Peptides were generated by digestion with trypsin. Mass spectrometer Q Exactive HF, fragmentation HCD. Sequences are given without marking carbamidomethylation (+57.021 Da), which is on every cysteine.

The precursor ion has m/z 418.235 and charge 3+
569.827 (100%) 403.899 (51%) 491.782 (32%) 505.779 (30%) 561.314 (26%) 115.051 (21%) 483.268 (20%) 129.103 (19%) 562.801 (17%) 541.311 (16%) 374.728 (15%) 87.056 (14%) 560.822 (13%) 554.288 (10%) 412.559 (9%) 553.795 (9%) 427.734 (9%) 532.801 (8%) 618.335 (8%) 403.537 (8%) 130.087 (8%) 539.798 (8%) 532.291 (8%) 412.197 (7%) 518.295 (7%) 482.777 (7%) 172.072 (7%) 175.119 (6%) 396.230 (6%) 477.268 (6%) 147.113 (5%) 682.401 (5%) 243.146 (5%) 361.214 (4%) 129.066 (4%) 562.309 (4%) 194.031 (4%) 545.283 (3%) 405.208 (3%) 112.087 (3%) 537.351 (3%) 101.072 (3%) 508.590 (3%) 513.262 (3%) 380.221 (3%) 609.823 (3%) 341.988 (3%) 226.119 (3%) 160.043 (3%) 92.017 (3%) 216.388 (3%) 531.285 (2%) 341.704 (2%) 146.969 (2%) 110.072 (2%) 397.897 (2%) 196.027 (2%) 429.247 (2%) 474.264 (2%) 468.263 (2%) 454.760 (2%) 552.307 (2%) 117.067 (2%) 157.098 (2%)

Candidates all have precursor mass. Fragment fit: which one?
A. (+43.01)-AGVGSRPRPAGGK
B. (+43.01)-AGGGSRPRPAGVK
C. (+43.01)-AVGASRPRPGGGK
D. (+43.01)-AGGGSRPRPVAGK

Option A, (+43.01)-AGVGSRPRPAGGK.

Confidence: strong, 85%
Ion assignments: 87.06: a1, 101.07: internal-AG-CO, 112.09: imm. R-NH3, 115.05: b1, 129.07: internal-AG, 129.10: y1-H2O, 130.09: y1-NH3, 147.11: y1, 157.10: internal-GV, 172.07: b2, 226.12: internal-PAG, 243.15: a3, 341.70: y7²⁺, 361.21: y11³⁺, 380.22: y12³⁺, 412.56: prec-NH3³⁺, 429.25: y5, 454.76: y9-NH3²⁺, 482.78: y10-H2O²⁺, 483.27: y10-NH3²⁺, 491.78: y10²⁺, 532.80: y11-NH3²⁺, 541.31: y11²⁺, 545.28: b12-NH3²⁺, 553.80: b12²⁺, 560.82: y12-H2O²⁺, 561.31: y12-NH3²⁺, 569.83: y12²⁺, 682.40: y7